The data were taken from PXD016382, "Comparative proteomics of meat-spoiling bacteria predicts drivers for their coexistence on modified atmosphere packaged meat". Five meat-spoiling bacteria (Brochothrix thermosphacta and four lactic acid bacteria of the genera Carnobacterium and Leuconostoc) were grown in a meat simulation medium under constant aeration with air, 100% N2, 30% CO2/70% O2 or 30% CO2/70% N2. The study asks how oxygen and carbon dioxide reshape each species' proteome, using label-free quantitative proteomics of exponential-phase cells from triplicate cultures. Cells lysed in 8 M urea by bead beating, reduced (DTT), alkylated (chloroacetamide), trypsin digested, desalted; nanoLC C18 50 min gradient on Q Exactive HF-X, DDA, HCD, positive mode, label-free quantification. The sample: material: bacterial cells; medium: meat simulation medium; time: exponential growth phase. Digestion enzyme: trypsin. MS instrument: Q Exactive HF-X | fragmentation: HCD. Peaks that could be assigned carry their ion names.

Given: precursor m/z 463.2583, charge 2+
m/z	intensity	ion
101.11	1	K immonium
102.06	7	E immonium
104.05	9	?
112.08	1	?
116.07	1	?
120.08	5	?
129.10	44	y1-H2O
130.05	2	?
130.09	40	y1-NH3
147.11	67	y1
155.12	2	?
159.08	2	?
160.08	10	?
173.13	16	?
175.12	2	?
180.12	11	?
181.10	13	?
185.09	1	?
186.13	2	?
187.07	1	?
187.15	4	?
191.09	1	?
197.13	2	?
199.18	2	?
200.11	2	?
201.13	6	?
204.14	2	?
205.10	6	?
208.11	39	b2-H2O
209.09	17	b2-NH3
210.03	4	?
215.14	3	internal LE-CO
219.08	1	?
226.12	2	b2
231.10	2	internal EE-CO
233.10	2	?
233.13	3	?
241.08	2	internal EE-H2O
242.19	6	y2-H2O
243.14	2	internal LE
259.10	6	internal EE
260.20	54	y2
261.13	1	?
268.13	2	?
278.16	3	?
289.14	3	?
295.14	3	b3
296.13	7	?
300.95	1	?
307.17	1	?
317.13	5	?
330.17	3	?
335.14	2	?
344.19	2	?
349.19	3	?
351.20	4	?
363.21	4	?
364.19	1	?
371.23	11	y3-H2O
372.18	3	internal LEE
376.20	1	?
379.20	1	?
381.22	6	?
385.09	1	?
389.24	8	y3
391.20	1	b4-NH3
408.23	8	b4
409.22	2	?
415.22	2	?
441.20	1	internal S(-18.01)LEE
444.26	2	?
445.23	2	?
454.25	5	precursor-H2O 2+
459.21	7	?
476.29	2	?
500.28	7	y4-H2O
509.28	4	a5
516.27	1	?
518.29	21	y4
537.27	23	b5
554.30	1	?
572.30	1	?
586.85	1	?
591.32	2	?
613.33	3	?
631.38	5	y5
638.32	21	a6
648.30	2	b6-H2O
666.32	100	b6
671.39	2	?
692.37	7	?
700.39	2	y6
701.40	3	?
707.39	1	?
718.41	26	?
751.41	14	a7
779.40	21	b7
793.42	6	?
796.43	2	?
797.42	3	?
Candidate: QPS(-18.01)LEEIK (low)